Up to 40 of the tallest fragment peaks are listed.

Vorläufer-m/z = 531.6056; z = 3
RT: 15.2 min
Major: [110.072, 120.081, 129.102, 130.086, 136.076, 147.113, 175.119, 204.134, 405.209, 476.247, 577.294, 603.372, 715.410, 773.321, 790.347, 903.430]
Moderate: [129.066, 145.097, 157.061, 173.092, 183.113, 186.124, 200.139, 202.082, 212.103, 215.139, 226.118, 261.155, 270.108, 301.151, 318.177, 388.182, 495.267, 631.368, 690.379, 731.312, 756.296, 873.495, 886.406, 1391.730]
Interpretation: NSYRPGDIITASNGK, probability 99%
Mods: none | Formula: C67H109N21O24 | Explained intensity: 67% | Protein: Leucine aminopeptidase (LAP, Q8IL11) | Residues: 437-451 | Protein's organism: Plasmodium falciparum | Measured neutral mass: 1591.795 Da
Ions assigned:
ion	m/z
y1-H2O+	129.10
b7+	790.35
y6+	577.29
imm Y	136.08
y4+	405.21
y1+	147.11
y5+	476.25
y2+	204.13
b7-NH3+	773.32
y1-NH3+	130.09
b8+	903.43
y3+	318.18
y7+	690.38
y3-NH3+	301.15
int TA	173.09
y4-NH3+	388.18
b8-NH3+	886.41
int IT	215.14
y2-H2O+	186.12
b2+	202.08
int PGD	270.11
int TA-CO	145.10
y13+	1391.73

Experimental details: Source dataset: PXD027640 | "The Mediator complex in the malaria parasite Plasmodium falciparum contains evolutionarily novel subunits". The sample was taken from Plasmodium falciparum 3D7. Sample details: strain: 3D7; genotype: PfMed31 HA-tagged; treatment: bait: PfMed31-HA. enzyme=trypsin. Instrument used: Q Exactive.